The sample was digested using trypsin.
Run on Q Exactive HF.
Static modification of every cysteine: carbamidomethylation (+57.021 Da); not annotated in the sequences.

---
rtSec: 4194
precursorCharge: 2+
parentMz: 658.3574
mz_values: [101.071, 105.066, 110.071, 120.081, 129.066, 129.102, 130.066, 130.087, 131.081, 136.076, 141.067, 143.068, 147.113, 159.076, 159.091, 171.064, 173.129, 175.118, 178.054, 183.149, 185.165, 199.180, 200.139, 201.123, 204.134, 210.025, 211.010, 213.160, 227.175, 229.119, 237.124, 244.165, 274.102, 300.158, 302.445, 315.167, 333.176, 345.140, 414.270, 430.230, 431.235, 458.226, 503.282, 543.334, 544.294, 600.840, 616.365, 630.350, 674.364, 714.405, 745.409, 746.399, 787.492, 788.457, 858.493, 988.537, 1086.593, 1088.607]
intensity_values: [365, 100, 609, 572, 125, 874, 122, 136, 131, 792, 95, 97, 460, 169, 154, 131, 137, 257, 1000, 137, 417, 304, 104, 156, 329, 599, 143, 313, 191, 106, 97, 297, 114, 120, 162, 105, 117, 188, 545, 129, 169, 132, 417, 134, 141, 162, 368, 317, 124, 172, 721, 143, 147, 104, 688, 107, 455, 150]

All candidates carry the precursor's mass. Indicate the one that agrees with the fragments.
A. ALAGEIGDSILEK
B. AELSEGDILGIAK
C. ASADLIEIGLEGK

C
Looking at matched b and y ions, we get 1 for A, 1 for B and 11 for C.

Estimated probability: 0.99
Ion assignments:
y1-H2O: 129.102
y1-NH3: 130.087
a2: 131.081
b2-H2O: 141.067
y1: 147.113
b2: 159.076
y2: 204.134
int(SAD): 274.102
int(ADL): 300.158
y3-H2O: 315.167
y3: 333.176
b4: 345.140
a5: 430.230
b5: 458.226
y5: 503.282
y6: 616.365
y7: 745.409
y8: 858.493
y10: 1086.593